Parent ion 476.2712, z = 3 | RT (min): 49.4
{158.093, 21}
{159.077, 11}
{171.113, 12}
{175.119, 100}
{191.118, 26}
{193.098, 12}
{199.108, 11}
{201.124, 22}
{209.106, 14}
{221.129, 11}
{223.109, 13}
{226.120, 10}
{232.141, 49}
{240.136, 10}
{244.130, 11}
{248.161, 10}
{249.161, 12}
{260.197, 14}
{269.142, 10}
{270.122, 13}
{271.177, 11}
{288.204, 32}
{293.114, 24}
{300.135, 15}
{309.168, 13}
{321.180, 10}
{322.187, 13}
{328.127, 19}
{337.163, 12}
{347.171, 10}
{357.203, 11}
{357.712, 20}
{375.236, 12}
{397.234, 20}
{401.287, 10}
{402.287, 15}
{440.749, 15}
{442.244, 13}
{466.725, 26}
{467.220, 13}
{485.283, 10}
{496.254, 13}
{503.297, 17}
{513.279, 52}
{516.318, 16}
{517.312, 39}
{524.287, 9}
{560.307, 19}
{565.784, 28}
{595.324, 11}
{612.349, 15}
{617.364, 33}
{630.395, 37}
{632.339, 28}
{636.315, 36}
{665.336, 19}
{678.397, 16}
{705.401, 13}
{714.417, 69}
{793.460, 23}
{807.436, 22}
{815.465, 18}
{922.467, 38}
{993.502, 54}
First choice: [+57.0215]-KAANAVTPTVELR
ID confidence: 45%
Not ruled out: K[+57.0215]AANAVTPTVELR (confidence 30%)
Measured neutral mass: 1425.792 Da
Marked peaks, assuming the first:
{158.093, 21} (y1-NH3)
{159.077, 11} (unassigned)
{171.113, 12} (unassigned)
{175.119, 100} (y1)
{191.118, 26} (unassigned)
{193.098, 12} (unassigned)
{199.108, 11} (unassigned)
{201.124, 22} (unassigned)
{209.106, 14} (unassigned)
{221.129, 11} (unassigned)
{223.109, 13} (unassigned)
{226.120, 10} (unassigned)
{232.141, 49} (unassigned)
{240.136, 10} (b2-NH3)
{244.130, 11} (unassigned)
{248.161, 10} (unassigned)
{249.161, 12} (unassigned)
{260.197, 14} (unassigned)
{269.142, 10} (unassigned)
{270.122, 13} (unassigned)
{271.177, 11} (y2-NH3)
{288.204, 32} (y2)
{293.114, 24} (unassigned)
{300.135, 15} (unassigned)
{309.168, 13} (unassigned)
{321.180, 10} (unassigned)
{322.187, 13} (unassigned)
{328.127, 19} (unassigned)
{337.163, 12} (unassigned)
{347.171, 10} (unassigned)
{357.203, 11} (b7^2)
{357.712, 20} (y6^2)
{375.236, 12} (unassigned)
{397.234, 20} (unassigned)
{401.287, 10} (unassigned)
{402.287, 15} (unassigned)
{440.749, 15} (unassigned)
{442.244, 13} (b4)
{466.725, 26} (unassigned)
{467.220, 13} (unassigned)
{485.283, 10} (a5)
{496.254, 13} (b5-NH3)
{503.297, 17} (unassigned)
{513.279, 52} (b5)
{516.318, 16} (y4)
{517.312, 39} (unassigned)
{524.287, 9} (unassigned)
{560.307, 19} (unassigned)
{565.784, 28} (unassigned)
{595.324, 11} (b6-NH3)
{612.349, 15} (b6)
{617.364, 33} (y5)
{630.395, 37} (unassigned)
{632.339, 28} (unassigned)
{636.315, 36} (unassigned)
{665.336, 19} (unassigned)
{678.397, 16} (unassigned)
{705.401, 13} (unassigned)
{714.417, 69} (y6)
{793.460, 23} (unassigned)
{807.436, 22} (unassigned)
{815.465, 18} (y7)
{922.467, 38} (unassigned)
{993.502, 54} (unassigned)

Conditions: This one is from Bombyx mori. Conditions of this sample: material: whole animal; time: pupa, day 3 post-pupation; stage: pupa. Peptides were produced with trypsin as the protease. Acquisition details: instrument Orbitrap Exploris 480, fragmentation HCD.